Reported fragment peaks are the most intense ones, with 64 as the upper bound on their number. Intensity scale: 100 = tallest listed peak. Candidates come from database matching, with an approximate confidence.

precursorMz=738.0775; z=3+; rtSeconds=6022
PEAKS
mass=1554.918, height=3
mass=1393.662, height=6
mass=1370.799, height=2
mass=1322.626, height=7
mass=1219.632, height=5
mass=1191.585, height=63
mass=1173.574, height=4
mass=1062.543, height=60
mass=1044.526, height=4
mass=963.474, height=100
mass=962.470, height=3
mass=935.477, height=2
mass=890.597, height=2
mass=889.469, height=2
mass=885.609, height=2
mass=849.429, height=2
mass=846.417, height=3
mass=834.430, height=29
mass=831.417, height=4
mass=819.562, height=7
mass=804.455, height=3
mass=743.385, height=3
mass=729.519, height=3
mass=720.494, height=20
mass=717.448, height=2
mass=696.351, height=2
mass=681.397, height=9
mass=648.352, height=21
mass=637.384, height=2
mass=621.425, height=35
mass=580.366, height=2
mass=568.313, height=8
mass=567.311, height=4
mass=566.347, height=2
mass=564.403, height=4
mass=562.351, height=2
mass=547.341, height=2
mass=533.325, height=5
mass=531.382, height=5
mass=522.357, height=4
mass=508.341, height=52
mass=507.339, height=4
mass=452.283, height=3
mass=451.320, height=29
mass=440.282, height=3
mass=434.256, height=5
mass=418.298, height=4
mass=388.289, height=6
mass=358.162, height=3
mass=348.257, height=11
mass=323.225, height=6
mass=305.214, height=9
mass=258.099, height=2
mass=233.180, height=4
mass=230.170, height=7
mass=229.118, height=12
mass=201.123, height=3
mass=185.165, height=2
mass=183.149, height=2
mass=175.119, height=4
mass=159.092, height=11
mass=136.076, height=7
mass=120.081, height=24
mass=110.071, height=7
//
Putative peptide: (tmtpro)-EVDWEVEMAVVIGK(tmtpro)
Reliability: near certain
Alternative assignments: none
Elemental formula: C88[13C]14H164N18[15N]4O29S
Error: +0.0 ppm
Cleavages seen: 13 of 13
Protein match: Oxaloacetate tautomerase Fahd2a, mitochondrial (Fahd2a, B2RYW9)
Protein's organism: Rattus norvegicus
Order not shown by the fragments: none
Explained peaks:
- b5, 963.474
- b7, 1191.585
- b6, 1062.543
- y2, 508.341
- y3, 621.425
- y1, 451.320
- b4, 834.430
- b3, 648.352
- y4, 720.494
- int. EV, 229.118
- imm. W, 159.092
- whole tag, 305.214
- y5, 819.562
- b8, 1322.626
- b9, 1393.662
- b1, 434.256
- b2, 533.325
- b6-H2O, 1044.526
- b7-H2O, 1173.574
- int. EV-CO, 201.123
- int. EVE, 358.162
- a5, 935.477
- y6, 890.597

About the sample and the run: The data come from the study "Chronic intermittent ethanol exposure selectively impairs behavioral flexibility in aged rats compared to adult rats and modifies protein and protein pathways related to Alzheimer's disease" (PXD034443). Sample source (organism): Rattus norvegicus. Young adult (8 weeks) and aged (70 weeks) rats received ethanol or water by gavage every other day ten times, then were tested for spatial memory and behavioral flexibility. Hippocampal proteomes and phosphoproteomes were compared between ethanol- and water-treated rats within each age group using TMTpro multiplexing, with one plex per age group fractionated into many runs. Sample details: material: hippocampus; time: aged (70 weeks old at start); tmt mix: ethanol gavage and water gavage rats; fraction: 24. The protein sample was treated with trypsin for digestion. The instrument was Q Exactive HF.